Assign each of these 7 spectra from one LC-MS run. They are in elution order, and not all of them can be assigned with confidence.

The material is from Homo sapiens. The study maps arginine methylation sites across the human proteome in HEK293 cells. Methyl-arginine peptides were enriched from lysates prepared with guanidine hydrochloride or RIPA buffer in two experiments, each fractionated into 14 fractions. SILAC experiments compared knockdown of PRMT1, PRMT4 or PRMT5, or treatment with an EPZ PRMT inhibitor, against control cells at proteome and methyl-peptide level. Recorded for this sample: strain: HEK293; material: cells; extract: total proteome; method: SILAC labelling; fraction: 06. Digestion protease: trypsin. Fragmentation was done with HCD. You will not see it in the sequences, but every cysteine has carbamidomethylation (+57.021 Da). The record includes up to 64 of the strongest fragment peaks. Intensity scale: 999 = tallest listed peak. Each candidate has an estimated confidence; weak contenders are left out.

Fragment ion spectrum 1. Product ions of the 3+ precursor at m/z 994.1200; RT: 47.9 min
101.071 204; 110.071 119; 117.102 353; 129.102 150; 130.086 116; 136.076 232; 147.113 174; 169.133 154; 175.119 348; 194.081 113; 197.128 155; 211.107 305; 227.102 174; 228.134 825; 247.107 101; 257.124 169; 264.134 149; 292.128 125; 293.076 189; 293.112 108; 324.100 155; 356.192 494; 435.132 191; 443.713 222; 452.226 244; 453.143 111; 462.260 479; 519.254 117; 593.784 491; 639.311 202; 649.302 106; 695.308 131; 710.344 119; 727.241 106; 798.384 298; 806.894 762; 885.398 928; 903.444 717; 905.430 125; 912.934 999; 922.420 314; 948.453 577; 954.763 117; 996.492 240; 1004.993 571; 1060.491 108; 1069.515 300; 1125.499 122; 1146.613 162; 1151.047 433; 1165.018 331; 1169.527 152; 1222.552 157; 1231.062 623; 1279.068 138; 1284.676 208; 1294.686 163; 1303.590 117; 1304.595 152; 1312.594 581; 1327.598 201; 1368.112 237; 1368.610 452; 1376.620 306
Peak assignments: y_1 +R = 175.119, y_3 +MR = 462.260, y_7 = 903.444, y_7(2+) = 452.226, y_10(2+) +PAD = 593.784, y_14(2+) = 806.894, y_16(2+) +PD = 912.934, y_17(2+) +A = 948.453, y_18(2+) +L = 1004.993, y_19(2+) +E = 1069.515, y_20(2+) +Y = 1151.047, y_21(2+) +C = 1231.062, y_22(2+) +Y = 1312.594, y_23(2+) +Q = 1376.620, b_2 +VQ = 228.134, b_3 +Q = 356.192, b_4 +Y = 519.254, y_7-17(2+) = 443.713, y_10-17 = 1169.527, y_11-17(2+) = 649.302, y_14-17(2+) = 798.384, y_21-17(2+) = 1222.552, y_22-18(2+) = 1303.590, y_23-17(2+) = 1368.112, b_2-17 = 211.107, internal QQ = 257.124, internal QY-28 = 264.134, internal QY = 292.128, internal YE = 293.112, internal YC = 324.100, internal CYE-18 = 435.132, internal CYE = 453.143, internal PDQGLQ = 639.311, Imm-Q = 101.071, Imm-Y = 136.076, y_23-17(2+) isotope = 1368.610
Suggested sequence: VQQYCYELAPDQGLQPADQPTDMRR via the M+1 peak
Estimated confidence: strong, 90%
Alternatives: none in contention
Formula: C126H195N37O43S2
Bonds covered: 13 of 24
Protein's organism: Homo sapiens
Order taken from the database: V1-Q2, P10-D11, Q12-Q15, P16-D18, Q19-D22, M23-R24

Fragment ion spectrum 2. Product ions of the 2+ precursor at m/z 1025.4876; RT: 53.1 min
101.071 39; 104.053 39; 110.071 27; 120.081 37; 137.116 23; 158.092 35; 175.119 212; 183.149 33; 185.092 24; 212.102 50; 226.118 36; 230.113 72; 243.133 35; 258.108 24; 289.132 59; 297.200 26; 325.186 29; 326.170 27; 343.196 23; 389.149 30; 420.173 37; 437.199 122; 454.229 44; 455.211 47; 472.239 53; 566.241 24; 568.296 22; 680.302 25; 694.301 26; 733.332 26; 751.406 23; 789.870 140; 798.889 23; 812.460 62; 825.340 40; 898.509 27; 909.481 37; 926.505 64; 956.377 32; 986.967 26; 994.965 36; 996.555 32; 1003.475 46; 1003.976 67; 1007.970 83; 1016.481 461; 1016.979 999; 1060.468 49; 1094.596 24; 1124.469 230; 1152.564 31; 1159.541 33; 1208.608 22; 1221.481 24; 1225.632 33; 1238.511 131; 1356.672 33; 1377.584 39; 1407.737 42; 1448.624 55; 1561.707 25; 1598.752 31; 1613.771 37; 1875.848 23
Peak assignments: y_1 +R = 175.119, y_3 +MM = 437.199, y_4 +E = 566.241, y_5 +Q = 694.301, y_6 +M = 825.340, y_7 +M = 956.377, y_9 +PA = 1124.469, y_10 +N = 1238.511, y_12(2+) +AR = 733.332, y_13(2+) +L = 789.870, b_2 +QT = 230.113, b_3 +L = 343.196, b_4 +E = 472.239, b_7 +LAR = 812.460, b_8 +N = 926.505, b_10 +PA = 1094.596, b_11 +M = 1225.632, b_12 +M = 1356.672, b_14 +QE = 1613.771, b_16 +MM = 1875.848, y_1-17 = 158.092, y_2-17 = 289.132, y_3-17 = 420.173, y_10-17 = 1221.481, y_11-17 = 1377.584, y_12-17 = 1448.624, y_13-17 = 1561.707, b_2-18 = 212.102, b_3-18 = 325.186, b_3-17 = 326.170, b_4-18 = 454.229, b_4-17 = 455.211, b_5-17 = 568.296, b_8-17 = 909.481, b_11-17 = 1208.608, a_1 = 101.071, a_8 = 898.509, parent-18(2+) = 1016.481, parent-17(2+) = 1016.979, internal LE = 243.133, internal QE = 258.108, internal MQE = 389.149, Imm-M = 104.053
Suggested sequence: QTLELARNPAMMQEMMR
Estimated confidence: moderate, 65%
Alternatives: QTLEIARNPAMMQEMMR (very weak, 30%)
Mass alone cannot separate the I and L versions.

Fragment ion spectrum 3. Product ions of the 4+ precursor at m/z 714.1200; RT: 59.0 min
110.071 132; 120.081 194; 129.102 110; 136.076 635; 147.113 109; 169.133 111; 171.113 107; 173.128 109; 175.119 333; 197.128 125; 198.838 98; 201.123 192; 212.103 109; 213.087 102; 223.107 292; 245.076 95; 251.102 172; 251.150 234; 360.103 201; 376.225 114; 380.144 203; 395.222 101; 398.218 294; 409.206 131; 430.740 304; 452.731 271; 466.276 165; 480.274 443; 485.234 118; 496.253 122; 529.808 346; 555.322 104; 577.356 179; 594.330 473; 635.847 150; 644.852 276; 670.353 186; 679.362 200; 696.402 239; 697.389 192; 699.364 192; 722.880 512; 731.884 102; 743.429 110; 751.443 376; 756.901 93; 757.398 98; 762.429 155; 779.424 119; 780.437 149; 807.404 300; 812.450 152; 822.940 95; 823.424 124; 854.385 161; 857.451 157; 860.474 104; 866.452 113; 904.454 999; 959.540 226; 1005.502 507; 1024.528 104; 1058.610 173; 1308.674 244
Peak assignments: y_1 +K = 147.113, y_3 +WY = 496.253, y_6 +PDV = 807.404, y_7 +P = 904.454, y_7(2+) = 452.731, y_8 +T = 1005.502, b_2 +IG = 171.113, b_5 +LRH = 577.356, b_7(2+) +PD = 395.222, b_8 +A = 860.474, b_8(2+) = 430.740, b_9 +V = 959.540, b_9(2+) = 480.274, b_10 +V = 1058.610, b_10(2+) = 529.808, b_11(2+) +E = 594.330, b_12(2+) +T = 644.852, b_14(2+) +SS = 731.884, y_1-18 = 129.102, b_12-18(2+) = 635.847, b_13-18(2+) = 679.362, b_14-18(2+) = 722.880, b_15-18(2+) = 779.424, b_16-18(2+) = 822.940, b_16-17(2+) = 823.424, b_17-18(2+) = 866.452, internal SL-28 = 173.128, internal SL = 201.123, internal PD = 213.087, internal PPDV = 409.206, Imm-H = 110.071, Imm-Y = 136.076
Suggested sequence: IGLRHPDAVVETSSLSSVTPPDVWYK
Estimated confidence: strong, 90%
Alternatives: none in contention
Formula: C129H201N33O40
Error: -7.0 ppm
Bonds covered: 14 of 25
Protein's organism: Homo sapiens
Order taken from the database: I1-G2, L3-H5, P6-D7, L15-V18, P21-V23, W24-Y25

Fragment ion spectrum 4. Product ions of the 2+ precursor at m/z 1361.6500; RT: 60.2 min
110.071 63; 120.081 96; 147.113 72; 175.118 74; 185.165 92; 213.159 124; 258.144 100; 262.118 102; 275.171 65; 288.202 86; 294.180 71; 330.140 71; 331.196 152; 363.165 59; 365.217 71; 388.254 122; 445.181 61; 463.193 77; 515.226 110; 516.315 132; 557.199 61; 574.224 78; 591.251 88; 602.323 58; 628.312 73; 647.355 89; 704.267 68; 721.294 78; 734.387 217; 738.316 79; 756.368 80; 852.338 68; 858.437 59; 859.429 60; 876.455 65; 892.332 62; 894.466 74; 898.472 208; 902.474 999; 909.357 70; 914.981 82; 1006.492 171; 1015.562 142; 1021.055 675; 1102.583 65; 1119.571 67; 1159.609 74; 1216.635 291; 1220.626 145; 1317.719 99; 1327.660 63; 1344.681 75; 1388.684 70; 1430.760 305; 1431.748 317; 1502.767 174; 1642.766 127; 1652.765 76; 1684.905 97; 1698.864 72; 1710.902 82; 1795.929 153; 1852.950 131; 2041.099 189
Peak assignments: y_1 +K = 147.113, y_2 +Q = 275.171, y_3 +L = 388.254, y_4 +Q = 516.315, y_5 +M = 647.355, y_6 +S = 734.387, y_8 +PA = 902.474, y_9 +L = 1015.562, y_10 +S = 1102.583, y_11 +G = 1159.609, y_12 +G = 1216.635, y_13 +Q = 1344.681, y_15 +AS = 1502.767, y_17 +PV = 1698.864, y_18 +P = 1795.929, y_18(2+) = 898.472, y_19 +G = 1852.950, b_2 +FN = 262.118, b_4 +NS = 463.193, b_5 +Q = 591.251, b_6 +F = 738.316, y_2-17 = 258.144, y_13-17 = 1327.660, b_4-18 = 445.181, b_5-17 = 574.224, b_6-17 = 721.294, b_7-17 = 852.338, b_8-17 = 909.357, internal PPV = 294.180, internal NSQ = 330.140, internal SQF = 363.165, internal PPVA = 365.217, internal PASMQ = 515.226, internal PASMQL = 628.312, Imm-F = 120.081
Suggested sequence: FNNSQFMGPPVASQGGSLPASMQLQK via the M+1 peak
Estimated confidence: moderate, 80%
Alternatives: FNNSQ(deam)FMGPPVASQGGSLPASMQLQK (very weak, 10%)
Deamidation and a 13C precursor both add about 1 Da.
Protein's organism: Homo sapiens

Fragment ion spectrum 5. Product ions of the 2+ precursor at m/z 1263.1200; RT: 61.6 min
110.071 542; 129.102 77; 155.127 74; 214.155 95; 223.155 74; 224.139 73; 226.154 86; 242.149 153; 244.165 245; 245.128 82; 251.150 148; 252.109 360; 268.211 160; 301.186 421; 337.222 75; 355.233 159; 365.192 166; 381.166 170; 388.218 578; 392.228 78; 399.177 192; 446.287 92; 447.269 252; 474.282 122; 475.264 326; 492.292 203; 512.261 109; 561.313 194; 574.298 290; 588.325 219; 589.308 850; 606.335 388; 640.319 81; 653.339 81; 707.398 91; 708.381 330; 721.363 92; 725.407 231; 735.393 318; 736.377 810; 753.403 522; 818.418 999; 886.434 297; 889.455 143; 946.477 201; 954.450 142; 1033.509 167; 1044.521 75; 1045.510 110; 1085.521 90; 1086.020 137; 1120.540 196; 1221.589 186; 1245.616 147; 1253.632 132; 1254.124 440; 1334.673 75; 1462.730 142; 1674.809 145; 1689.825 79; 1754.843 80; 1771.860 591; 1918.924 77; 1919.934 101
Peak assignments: y_2 +PK = 244.165, y_3 +G = 301.186, y_4 +S = 388.218, y_5 +W = 574.298, y_6 +F = 721.363, y_7 +P = 818.418, y_8 +A = 889.455, y_9 +G = 946.477, y_10 +S = 1033.509, y_11 +S = 1120.540, y_12 +T = 1221.589, y_13 +L = 1334.673, y_14 +Q = 1462.730, y_16 +PD = 1674.809, y_17 +P = 1771.860, y_17(2+) = 886.434, y_18 +F = 1918.924, y_20(2+) +HN = 1085.521, b_2 +QL = 242.149, b_3 +L = 355.233, b_4 +H = 492.292, b_5 +N = 606.335, b_6 +F = 753.403, y_1-18 = 129.102, y_2-18 = 226.154, y_17-17 = 1754.843, b_2-18 = 224.139, b_3-18 = 337.222, b_4-18 = 474.282, b_4-17 = 475.264, b_5-18 = 588.325, b_5-17 = 589.308, b_6-18 = 735.393, b_6-17 = 736.377, b_9-18 = 1044.521, b_9-17 = 1045.510, b_16-17 = 1689.825, a_2 = 214.155, a_6 = 725.407, parent-18(2+) = 1253.632, parent-17(2+) = 1254.124, internal LH-28 = 223.155, internal FP = 245.128, internal LH = 251.150, internal HN = 252.109, internal LHN = 365.192, internal HNF = 399.177, internal LHNF = 512.261, Imm-H = 110.071, y_20(2+) isotope = 1086.020, y_18 isotope = 1919.934
Suggested sequence: QLLHNFPPDQLTSSGAPFWSGPK via the M+1 peak
Estimated confidence: strong, 90%
Alternatives: none in contention
Formula: C117H170N30O33
Bonds covered: 19 of 22
Protein's organism: Homo sapiens
Order taken from the database: Q1-L2, P8-D9, P22-K23

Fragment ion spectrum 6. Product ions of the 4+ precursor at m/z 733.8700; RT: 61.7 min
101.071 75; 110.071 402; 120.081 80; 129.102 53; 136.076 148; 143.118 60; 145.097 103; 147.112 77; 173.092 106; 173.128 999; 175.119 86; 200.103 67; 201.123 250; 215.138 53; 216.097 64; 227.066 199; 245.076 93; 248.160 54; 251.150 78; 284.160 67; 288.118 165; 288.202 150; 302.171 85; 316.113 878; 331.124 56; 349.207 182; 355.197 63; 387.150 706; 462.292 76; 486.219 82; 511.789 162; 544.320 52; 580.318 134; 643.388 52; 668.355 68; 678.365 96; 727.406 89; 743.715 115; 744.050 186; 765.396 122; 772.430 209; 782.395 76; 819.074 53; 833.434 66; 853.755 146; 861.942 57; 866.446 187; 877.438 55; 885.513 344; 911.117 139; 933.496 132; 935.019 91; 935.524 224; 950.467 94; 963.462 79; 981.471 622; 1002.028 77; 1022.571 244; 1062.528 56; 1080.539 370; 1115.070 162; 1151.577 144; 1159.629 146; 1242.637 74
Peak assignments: y_1 +R = 175.119, y_4 +IQQ = 544.320, y_5 +V = 643.388, y_6 +E = 772.430, y_7 +L = 885.513, y_8 +H = 1022.571, y_8(2+) = 511.789, y_9 +H = 1159.629, y_9(2+) = 580.318, y_13(2+) = 833.434, y_15(2+) +SL = 933.496, y_16(2+) +H = 1002.028, y_16(3+) = 668.355, y_18(2+) +PE = 1115.070, y_18(3+) = 743.715, y_21(3+) +SQD = 853.755, y_22(3+) +A = 877.438, y_23(3+) +T = 911.117, b_2 +SL = 201.123, b_3 +T = 302.171, b_3-18 = 284.160, b_4-18 = 355.197, a_2 = 173.128, internal TA-28 = 145.097, internal TA = 173.092, internal LT = 215.138, internal SQ = 216.097, internal IH = 251.150, internal SQD = 331.124, Imm-Q = 101.071, Imm-H = 110.071, Imm-Y = 136.076, y_18(3+) isotope = 744.050
Suggested sequence: SLTASQDPEHSLTEYIHHLEVIQQR via the M+1 peak
Estimated confidence: strong, 90%
Alternatives: none in contention
Formula: C127H199N37O43
Bonds covered: 14 of 24
Protein's organism: Homo sapiens
Order taken from the database: S1-L2, S5-D7, P8-E9, S11-L12, T13-I16, I22-Q24

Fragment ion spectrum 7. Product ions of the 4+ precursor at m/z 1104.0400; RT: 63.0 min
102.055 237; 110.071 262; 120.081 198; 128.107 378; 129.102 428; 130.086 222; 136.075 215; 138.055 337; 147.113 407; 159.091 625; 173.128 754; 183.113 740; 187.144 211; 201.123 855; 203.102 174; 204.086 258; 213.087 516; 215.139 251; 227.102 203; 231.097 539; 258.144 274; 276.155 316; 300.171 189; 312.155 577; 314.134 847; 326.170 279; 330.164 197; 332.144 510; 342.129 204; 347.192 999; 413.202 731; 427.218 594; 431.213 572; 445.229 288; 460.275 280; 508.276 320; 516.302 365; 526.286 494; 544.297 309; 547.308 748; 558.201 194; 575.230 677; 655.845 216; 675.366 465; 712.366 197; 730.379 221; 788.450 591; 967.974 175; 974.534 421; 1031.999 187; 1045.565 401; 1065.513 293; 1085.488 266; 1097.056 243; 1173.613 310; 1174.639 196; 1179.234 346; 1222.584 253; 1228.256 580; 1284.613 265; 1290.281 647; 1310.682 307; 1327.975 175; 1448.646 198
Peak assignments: y_1 +K = 147.113, y_2 +E = 276.155, y_3 +A = 347.192, y_4 +I = 460.275, y_5 +S = 547.308, y_6 +Q = 675.366, y_7 +L = 788.450, y_8 +W = 974.534, y_9 +A = 1045.565, y_10 +Q = 1173.613, y_11 +H = 1310.682, y_11(2+) = 655.845, y_18(2+) = 1097.056, y_29(3+) = 1179.234, y_30(3+) +F = 1228.256, y_31(3+) +W = 1290.281, y_32(3+) +L = 1327.975, b_2 +VT = 201.123, b_3 +E = 330.164, b_4 +T = 431.213, b_5 +L = 544.297, b_6 +W = 730.379, y_1-18 = 129.102, y_1-17 = 130.086, y_2-18 = 258.144, y_16-17(2+) = 967.974, y_17-17(2+) = 1031.999, b_2-18 = 183.113, b_3-18 = 312.155, b_4-18 = 413.202, b_5-18 = 526.286, b_6-18 = 712.366, b_20-17(2+) = 1222.584, a_2 = 173.128, a_5 = 516.302, internal TL-28 = 187.144, internal TE-28 = 203.102, internal TE-18 = 213.087, internal TL = 215.139, internal TE = 231.097, internal LW = 300.171, internal TET-18 = 314.134, internal TET = 332.144, internal TETL = 445.229, Imm-E = 102.055, Imm-H = 110.071, Imm-F = 120.081, Imm-W = 159.091
Suggested sequence: VTETLWFNLDRPCVEETELQQQEQQHQAWLQSIAEK via the M+1 peak
Estimated confidence: strong, 85%
Alternatives: none in contention
Formula: C193H295N53O64S
Bonds covered: 18 of 35
Protein's organism: Homo sapiens
Order taken from the database: V1-T2, N8-E18, L19-Q25